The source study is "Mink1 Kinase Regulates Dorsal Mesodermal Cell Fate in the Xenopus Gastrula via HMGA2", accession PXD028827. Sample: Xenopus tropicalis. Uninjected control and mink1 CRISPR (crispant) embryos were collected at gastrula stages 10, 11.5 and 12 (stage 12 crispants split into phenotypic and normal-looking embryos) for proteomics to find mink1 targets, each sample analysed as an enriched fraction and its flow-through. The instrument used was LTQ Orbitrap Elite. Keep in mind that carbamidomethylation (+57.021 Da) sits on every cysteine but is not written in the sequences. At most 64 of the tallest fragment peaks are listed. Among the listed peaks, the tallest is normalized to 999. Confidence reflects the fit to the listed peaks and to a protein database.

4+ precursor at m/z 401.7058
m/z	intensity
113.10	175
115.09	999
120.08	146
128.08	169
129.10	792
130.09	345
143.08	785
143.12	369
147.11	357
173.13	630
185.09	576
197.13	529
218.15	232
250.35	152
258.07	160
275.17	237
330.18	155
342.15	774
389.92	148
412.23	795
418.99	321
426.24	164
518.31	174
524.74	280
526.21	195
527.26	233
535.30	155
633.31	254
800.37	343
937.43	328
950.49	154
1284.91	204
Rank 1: AAVPSIQHCLDHGAK
Confidence: high
Also possible: -
Modified residues: only the fixed ones
Calculated mass: 1602.7937 Da
Bonds covered: 10 of 14
Precursor neutral mass: 1602.794 Da
Residues the ladder does not order: V3-P4, I6-Q7, C9-L10
Marked peaks: 115.09 (a2), 129.10 (y1-18), 130.09 (y1-17), 143.08 (b2), 147.11 (y1), 185.09 (internal-PS), 197.13 (internal-VP), 218.15 (y2), 275.17 (y3), 412.23 (y4), 426.24 (b5), 524.74 (y9-17(2+)), 526.21 (internal-HCLD), 527.26 (y5), 633.31 (y11(2+)), 800.37 (y7), 937.43 (y8)